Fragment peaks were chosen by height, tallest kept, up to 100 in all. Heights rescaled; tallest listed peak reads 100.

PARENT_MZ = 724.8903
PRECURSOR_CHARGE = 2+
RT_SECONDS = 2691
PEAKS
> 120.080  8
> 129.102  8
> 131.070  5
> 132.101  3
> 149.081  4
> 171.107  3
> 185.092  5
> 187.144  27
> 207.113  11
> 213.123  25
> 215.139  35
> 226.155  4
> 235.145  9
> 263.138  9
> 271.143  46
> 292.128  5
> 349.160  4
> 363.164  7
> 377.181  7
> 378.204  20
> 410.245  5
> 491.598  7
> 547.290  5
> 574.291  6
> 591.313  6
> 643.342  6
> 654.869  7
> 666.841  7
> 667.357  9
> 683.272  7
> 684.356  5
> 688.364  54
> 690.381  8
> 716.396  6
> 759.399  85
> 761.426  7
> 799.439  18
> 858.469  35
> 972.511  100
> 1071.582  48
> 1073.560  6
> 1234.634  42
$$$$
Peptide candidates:
  TLYVNVAPRDTTV, probability 99%
Modified residues: none; Matched intensity: 69%; Organism: Homo sapiens; Precursor neutral mass: 1447.766 Da
Marked peaks: 688.36 (y6) | 759.40 (y7) | 972.51 (y9) | 1071.58 (y10) | 1234.63 (y11) | 215.14 (b2) | 378.20 (b3) | 591.31 (b5) | 690.38 (b6) | 761.43 (b7) | 858.47 (b8) | 574.29 (b5-17) | 187.14 (a2) | 235.15 (internal-YV-28) | 263.14 (internal-YV) | 377.18 (internal-YVN)

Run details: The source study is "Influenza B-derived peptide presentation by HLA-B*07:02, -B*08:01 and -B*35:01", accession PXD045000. Sampled organism(s): Homo sapiens. Sample details: strain: C1R.B*07:02; material: B-lymphoblastoid cells; genotype: transfected with HLA-B*07:02; treatment: uninfected; extract: HLA class I peptides immunopurified with W6/32 antibody; fraction: pool 6. Digestion enzyme: none used. Spectrometer: Q Exactive.